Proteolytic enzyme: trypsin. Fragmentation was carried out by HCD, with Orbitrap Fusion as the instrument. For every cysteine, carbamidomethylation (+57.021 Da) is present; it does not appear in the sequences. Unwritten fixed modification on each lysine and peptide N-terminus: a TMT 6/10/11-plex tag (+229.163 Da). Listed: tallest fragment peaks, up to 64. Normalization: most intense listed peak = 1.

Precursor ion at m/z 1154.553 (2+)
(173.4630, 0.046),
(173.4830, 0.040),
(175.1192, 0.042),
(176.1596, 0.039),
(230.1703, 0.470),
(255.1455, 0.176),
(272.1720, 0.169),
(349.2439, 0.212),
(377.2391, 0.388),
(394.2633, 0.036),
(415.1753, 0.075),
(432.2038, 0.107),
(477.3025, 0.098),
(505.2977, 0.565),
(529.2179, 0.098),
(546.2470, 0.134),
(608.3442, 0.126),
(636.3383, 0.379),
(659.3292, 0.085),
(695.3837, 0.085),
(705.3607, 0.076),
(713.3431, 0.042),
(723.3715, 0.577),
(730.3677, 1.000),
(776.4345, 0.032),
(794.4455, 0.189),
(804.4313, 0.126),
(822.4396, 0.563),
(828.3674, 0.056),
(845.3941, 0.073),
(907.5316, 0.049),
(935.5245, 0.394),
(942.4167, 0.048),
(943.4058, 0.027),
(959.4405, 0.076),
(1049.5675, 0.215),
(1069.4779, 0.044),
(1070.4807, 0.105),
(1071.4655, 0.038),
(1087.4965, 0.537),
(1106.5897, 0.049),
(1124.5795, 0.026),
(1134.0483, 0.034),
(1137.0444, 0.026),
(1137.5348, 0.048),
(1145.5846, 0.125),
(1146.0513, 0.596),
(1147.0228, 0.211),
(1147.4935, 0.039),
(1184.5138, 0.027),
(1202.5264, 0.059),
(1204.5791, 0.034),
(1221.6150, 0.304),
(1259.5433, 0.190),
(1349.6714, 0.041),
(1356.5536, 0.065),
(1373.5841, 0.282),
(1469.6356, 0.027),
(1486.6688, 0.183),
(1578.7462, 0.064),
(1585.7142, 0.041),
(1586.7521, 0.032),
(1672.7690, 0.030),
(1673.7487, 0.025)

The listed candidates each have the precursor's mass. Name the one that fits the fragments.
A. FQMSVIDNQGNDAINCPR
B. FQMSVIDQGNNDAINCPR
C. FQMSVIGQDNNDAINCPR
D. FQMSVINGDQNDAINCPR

Candidate D, FQMSVINGDQNDAINCPR. Tally of matched b and y ions: 20 for A, 20 for B, 20 for C and 25 for D.

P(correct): 99%
Peaks accounted for:
175.1192	y1
272.1720	y2
432.2038	y3
546.2470	y4
659.3292	y5
730.3677	y6
845.3941	y7
959.4405	y8
1087.4965	y9
1202.5264	y10
1259.5433	y11
1373.5841	y12
1486.6688	y13
1672.7690	y15
377.2391	b1
505.2977	b2
636.3383	b3
723.3715	b4
822.4396	b5
935.5245	b6
1049.5675	b7
1106.5897	b8
1221.6150	b9
1349.6714	b10
1578.7462	b12
255.1455	y2-NH3
415.1753	y3-NH3
529.2179	y4-NH3
713.3431	y6-NH3
828.3674	y7-NH3
942.4167	y8-NH3
1069.4779	y9-H2O
1184.5138	y10-H2O
1356.5536	y12-NH3
1469.6356	y13-NH3
705.3607	b4-H2O
804.4313	b5-H2O
1204.5791	b9-NH3
349.2439	a1
477.3025	a2
608.3442	a3
794.4455	a5
907.5316	a6
1146.0513	precursor-NH3^2
230.1703	cleaved tag